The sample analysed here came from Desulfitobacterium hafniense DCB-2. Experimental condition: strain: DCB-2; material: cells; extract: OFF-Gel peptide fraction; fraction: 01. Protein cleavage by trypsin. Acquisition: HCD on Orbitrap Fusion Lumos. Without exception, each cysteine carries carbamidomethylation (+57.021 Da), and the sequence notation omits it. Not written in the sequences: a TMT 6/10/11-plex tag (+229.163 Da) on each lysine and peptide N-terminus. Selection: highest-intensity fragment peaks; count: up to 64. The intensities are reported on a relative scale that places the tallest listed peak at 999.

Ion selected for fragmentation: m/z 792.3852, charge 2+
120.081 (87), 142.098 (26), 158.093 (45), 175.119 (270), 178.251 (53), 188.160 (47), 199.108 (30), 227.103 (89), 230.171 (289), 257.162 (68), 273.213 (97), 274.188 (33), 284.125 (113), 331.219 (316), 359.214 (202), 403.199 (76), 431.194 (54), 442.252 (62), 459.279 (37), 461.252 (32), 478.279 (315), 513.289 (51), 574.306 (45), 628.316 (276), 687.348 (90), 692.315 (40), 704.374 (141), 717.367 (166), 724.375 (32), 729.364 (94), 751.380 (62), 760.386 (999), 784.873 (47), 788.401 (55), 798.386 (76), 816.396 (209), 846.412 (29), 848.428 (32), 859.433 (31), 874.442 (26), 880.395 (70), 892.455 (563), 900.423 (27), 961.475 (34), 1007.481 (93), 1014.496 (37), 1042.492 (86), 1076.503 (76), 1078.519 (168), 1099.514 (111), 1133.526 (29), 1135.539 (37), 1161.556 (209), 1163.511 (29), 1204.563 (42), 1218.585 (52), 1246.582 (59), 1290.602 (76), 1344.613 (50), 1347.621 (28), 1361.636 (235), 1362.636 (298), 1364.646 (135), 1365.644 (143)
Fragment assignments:
175.119: y1+
274.188: y2+
478.279: y4+
704.374: y6+
892.455: y8+
1007.481: y9+
1078.519: y10+
359.214: b1+
692.315: b4+
880.395: b6+
1163.511: b9+
158.093: y1-NH3+
257.162: y2-NH3+
461.252: y4-NH3+
687.348: y6-NH3+
874.442: y8-H2O+
1161.556: y11-CH4SO+
442.252: b2-CH4SO+
513.289: b3-CH4SO+
628.316: b4-CH4SO+
729.364: b5-CH4SO+
816.396: b6-CH4SO+
1042.492: b8-CH4SO+
1099.514: b9-CH4SO+
1246.582: b10-CH4SO+
331.219: a1+
760.386: precursor-CH4SO++
284.125: internal PEG
431.194: internal PEGF
120.081: immonium F
230.171: intact tag
Candidates: {"EM[Oxidation]ADTSPEGFVR": "very strong"}
Modified residues: oxidation on M2; Molecular formula: C64[13C]4H107N16[15N]O24S; Precursor error: +3.7 ppm; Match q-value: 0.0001; From protein: Riboflavin biosynthesis protein (Dhaf_3672, B8FR02); Species: Desulfitobacterium hafniense; Precursor neutral mass: 1582.756 Da; Order taken from the database: T5-S6, P7-E8